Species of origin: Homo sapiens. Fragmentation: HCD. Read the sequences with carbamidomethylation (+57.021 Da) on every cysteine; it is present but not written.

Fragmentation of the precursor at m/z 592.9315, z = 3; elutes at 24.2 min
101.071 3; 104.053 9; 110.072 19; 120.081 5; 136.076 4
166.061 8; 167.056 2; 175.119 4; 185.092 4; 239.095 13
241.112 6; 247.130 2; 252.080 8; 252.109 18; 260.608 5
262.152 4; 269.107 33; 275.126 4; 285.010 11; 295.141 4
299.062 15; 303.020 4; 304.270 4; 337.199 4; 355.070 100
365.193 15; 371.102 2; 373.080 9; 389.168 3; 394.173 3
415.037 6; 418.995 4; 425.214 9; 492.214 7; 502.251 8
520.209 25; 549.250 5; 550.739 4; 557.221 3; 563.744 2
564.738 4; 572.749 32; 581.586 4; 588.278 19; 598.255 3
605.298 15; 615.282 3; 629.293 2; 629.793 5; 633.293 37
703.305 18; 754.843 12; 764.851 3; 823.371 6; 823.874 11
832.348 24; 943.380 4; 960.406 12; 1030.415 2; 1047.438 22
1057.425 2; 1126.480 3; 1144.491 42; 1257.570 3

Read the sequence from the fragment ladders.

Precursor neutral mass is 1775.773 Da (m/z 592.9315, charge state 3+).

y ladder, starting at 19.018 for water plus a proton, read from the C-terminus:
y1 175.119: +156.101 = R
y2 262.152: +87.033 = S
y3 425.214: +163.062 = Y
y4 588.278: +163.064 = Y
y5 703.305: +115.027 = D
y6 832.348: +129.043 = E
y7 960.406: +128.058 = Q
y8 1047.438: +87.032 = S
y9 1144.491: +97.053 = P
y10 1257.570: +113.079 = L/I
What remains between the final y ion and the whole peptide (MH+)? 519.21 = a gap, not read here

b series, read from the N-terminus, starting from a proton (1.007):
b2 269.107: +268.100 = a gap, perhaps H + M
b? 520.209: +251.102 = a gap, perhaps H + N
b? 633.293: +113.084 = L/I

Putting the steps together: <268.100><251.102>LPSQEDYYSR. This is not a full sequence. L stands for leucine or isoleucine, which have the same mass.

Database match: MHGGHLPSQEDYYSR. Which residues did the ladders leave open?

268.100 = MH (calculated 268.099)
251.102 = GGH (calculated 251.102)
The whole peptide comes to 1775.769 Da, against 1775.773 measured.

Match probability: 99%
Peak labels: 175.12 [y1]; 262.15 [y2]; 425.21 [y3]; 588.28 [y4]; 703.31 [y5]; 832.35 [y6]; 960.41 [y7]; 1047.44 [y8]; 1144.49 [y9]; 572.75 [y9++]; 1257.57 [y10]; 629.29 [y10++]; 754.84 [y13++]; 823.37 [y14++]; 549.25 [y14+++]; 269.11 [b2]; 520.21 [b5]; 260.61 [b5++]; 633.29 [b6]; 943.38 [y7-NH3]; 1030.42 [y8-NH3]; 1126.48 [y9-H2O]; 563.74 [y9-H2O++]; 615.28 [b6-H2O]; 241.11 [a2]; 492.21 [a5]; 605.30 [a6]; 185.09 [int PS]; 252.11 [int HGG]; 365.19 [int GGHL]; 389.17 [int HGGH]; 557.22 [int PSQED]; 101.07 [Imm-Q]; 104.05 [Imm-M]; 110.07 [Imm-H]; 136.08 [Imm-Y]; 823.87 [y14++ isotope]